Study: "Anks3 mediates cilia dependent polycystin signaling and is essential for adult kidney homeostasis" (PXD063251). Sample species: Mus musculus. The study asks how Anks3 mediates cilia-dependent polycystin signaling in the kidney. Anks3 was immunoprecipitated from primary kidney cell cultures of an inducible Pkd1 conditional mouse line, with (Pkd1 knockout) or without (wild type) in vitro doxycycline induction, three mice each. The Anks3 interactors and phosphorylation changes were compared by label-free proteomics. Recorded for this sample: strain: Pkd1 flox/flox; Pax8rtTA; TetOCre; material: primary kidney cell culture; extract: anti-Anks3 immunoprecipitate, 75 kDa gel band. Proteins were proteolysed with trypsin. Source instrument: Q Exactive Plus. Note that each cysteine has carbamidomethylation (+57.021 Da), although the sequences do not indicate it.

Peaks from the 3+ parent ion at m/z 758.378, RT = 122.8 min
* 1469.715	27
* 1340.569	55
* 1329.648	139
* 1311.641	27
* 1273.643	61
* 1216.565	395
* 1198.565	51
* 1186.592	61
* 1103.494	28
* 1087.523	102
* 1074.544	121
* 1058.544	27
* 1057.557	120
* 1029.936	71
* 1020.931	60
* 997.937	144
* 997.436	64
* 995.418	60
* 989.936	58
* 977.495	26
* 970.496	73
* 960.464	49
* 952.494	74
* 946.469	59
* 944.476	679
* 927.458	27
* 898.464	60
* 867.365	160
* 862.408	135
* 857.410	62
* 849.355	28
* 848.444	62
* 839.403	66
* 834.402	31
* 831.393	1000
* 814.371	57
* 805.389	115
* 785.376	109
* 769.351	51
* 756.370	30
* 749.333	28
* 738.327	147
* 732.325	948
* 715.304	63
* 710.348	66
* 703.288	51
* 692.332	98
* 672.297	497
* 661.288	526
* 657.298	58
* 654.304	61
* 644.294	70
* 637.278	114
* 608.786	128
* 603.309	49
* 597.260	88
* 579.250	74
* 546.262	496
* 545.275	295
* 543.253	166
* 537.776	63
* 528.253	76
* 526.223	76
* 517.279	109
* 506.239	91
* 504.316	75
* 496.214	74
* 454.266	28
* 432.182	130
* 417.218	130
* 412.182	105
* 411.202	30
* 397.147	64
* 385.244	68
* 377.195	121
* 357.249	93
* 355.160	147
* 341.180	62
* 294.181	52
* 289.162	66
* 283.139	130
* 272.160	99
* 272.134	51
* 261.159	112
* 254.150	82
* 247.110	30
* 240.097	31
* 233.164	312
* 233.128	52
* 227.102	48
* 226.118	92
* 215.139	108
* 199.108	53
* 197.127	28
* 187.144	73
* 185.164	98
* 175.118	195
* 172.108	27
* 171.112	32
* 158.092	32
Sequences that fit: {"ITGLCPYGPQEILVADEQNR": 0.99}
Molecular formula: C98H157N27O33S; Monoisotopic mass: 2272.1158 Da; Matched intensity: 63%; Source protein: E3 ubiquitin-protein ligase TRIM56 (Trim56, Q80VI1); Neutral mass: 2272.112 Da
Fragment assignments: 175.118 = y1; 289.162 = y2; 417.218 = y3; 546.262 = y4; 661.288 = y5; 732.325 = y6; 831.393 = y7; 944.476 = y8; 1057.557 = y9; 1186.592 = y10; 215.139 = b2; 272.160 = b3; 385.244 = b4; 545.275 = b5; 805.389 = b7; 862.408 = b8; 1087.523 = b10; 1216.565 = b11; 1329.648 = b12; 158.092 = y1-NH3; 272.134 = y2-NH3; 528.253 = y4-H2O; 715.304 = y6-NH3; 814.371 = y7-NH3; 927.458 = y8-NH3; 197.127 = b2-H2O; 254.150 = b3-H2O; 1311.641 = b12-H2O; 187.144 = a2; 357.249 = a4; 517.279 = a5; 171.112 = int GL; 226.118 = int PQ; 283.139 = int GPQ; 355.160 = int PQE; 412.182 = int GPQE; 543.253 = int PYGPQ; 672.297 = int PYGPQE